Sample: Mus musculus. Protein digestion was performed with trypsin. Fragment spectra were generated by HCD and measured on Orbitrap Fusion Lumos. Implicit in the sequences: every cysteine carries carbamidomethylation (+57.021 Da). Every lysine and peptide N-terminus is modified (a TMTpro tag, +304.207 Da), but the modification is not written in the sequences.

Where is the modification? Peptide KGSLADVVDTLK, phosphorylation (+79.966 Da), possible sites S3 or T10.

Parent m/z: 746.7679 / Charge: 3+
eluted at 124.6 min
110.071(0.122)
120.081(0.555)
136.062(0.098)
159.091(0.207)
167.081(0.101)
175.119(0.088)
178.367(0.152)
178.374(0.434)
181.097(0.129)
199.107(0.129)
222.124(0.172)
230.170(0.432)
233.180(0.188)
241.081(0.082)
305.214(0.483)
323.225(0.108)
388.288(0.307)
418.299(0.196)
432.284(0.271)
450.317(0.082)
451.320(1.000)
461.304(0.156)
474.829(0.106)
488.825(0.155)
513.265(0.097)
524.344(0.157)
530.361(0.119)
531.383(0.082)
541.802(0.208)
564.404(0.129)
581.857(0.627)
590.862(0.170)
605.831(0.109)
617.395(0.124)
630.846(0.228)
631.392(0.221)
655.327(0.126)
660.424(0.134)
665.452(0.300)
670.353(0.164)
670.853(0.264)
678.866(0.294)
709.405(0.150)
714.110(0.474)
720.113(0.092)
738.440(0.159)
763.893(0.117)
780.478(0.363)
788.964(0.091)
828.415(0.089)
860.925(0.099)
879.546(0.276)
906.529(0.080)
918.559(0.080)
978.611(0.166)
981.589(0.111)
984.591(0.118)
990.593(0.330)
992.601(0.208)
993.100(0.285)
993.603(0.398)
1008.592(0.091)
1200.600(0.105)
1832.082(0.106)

Judged by y3 at 665.452, y4 at 780.478 and y5 at 879.546, the fit is to S3 and not to T10. Site = S3; peptide = KGS[Phospho]LADVVDTLK.

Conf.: 99%
Ions assigned: 451.320 (y1); 564.404 (y2); 665.452 (y3); 780.478 (y4); 879.546 (y5); 978.611 (y6); 630.846 (b6^2); 432.284 (b3-H3PO4^2); 488.825 (b4-H3PO4^2); 524.344 (b5-H3PO4^2); 581.857 (b6-H3PO4^2); 631.392 (b7-H3PO4^2); 738.440 (b9-H3PO4^2); 788.964 (b10-H3PO4^2); 714.110 (precursor-H3PO4^3); 305.214 (whole tag)